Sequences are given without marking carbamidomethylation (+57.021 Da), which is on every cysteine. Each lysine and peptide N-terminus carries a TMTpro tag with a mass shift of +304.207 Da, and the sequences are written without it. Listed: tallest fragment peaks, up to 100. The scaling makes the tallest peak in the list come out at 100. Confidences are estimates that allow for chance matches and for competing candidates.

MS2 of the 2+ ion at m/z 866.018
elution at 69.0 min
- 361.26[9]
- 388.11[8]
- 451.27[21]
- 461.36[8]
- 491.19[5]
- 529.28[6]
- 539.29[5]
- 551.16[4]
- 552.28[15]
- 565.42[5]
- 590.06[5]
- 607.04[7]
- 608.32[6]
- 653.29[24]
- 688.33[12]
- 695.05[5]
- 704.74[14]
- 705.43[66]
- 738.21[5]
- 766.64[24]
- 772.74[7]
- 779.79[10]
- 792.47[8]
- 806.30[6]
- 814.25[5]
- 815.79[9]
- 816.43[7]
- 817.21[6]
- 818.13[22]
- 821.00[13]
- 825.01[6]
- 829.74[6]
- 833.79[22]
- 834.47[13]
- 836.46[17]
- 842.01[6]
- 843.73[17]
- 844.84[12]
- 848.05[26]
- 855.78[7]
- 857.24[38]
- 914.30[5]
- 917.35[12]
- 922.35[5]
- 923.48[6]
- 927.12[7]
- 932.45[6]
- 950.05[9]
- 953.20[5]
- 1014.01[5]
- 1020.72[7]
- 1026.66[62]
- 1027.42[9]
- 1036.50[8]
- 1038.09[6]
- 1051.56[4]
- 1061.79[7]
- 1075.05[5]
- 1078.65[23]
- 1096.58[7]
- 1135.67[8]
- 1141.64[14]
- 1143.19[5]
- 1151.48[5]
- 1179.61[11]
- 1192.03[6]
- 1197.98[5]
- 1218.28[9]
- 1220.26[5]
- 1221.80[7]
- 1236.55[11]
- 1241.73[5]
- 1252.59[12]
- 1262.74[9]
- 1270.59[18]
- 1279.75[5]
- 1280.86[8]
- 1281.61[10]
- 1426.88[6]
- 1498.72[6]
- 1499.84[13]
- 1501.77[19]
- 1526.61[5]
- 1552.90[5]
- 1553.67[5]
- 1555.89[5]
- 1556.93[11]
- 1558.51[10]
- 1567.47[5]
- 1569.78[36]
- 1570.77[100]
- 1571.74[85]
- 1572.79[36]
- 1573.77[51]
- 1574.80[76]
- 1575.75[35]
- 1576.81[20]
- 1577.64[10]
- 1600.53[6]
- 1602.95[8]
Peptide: REDIFLTTK (70%); alternatively REDLFITTK (30%)
Fragment ions, taking the likeliest candidate:
- 451.27: y1
- 461.36: b1
- 552.28: y2
- 653.29: y3
- 688.33: b3-17
- 705.43: b3
- 766.64: y4
- 857.24: precursor-18^2+
- 1026.66: y6
- 1078.65: b6
- 1141.64: y7
- 1179.61: b7
- 1252.59: y8-18 or a8
- 1262.74: b8-18
- 1270.59: y8
- 1280.86: b8

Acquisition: Source organism: Mus musculus. Experimental condition: material: liver; mixed channels: liver from 8 mouse strains (129S1/SvImJ, A/J, C57BL/6J, CAST/EiJ, NOD/ShiLtJ, NZO/HlLtJ, PWK/PhJ, WSB/EiJ). Protease for the digest: trypsin. Acquired on Orbitrap Eclipse with CID. Fragment masses are of low resolution, good to about 0.5 m/z.